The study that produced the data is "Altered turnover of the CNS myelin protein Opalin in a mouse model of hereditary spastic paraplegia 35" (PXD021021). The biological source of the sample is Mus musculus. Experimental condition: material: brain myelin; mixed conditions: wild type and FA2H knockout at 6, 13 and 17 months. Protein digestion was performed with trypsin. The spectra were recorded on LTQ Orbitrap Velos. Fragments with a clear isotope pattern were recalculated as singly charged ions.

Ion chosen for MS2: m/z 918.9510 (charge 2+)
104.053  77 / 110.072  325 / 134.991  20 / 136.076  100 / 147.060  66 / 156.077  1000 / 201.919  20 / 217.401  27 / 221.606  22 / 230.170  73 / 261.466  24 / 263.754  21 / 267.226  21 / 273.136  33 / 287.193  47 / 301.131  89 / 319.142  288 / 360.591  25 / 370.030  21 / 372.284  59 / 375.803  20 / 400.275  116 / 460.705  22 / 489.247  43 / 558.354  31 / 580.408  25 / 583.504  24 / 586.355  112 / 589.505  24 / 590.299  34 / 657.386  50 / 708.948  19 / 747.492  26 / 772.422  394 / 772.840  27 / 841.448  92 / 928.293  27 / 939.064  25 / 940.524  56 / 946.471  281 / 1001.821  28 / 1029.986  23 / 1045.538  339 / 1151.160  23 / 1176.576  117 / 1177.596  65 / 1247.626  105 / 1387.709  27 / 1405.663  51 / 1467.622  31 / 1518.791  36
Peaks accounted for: y1 (156.077) | b5 (772.422) | b7 (1045.538) | imm. H (110.072) | y2 (319.142) | b6 (946.471) | b8 (1176.576) | b2 (400.275) | b3 (586.355) | b9 (1247.626) | imm. Y (136.076) | y2-18 (301.131) | imm. M (104.053) | cleaved tag (230.170) | a2 (372.284) | b11 (1405.663) | b4 (657.386) | b1 (287.193) | y4 (489.247) | b12 (1518.791) | y5 (590.299) | a3 (558.354)
Leading candidate: (tmt)-GLWADC(pam)VMATGLYH
P(correct): 0.99
Modifications: a TMT 6/10/11-plex tag on the N-terminus and propionamide on C6
Bond coverage: 13 of 13
Protein's organism: Mus musculus
Order not shown by the fragments: none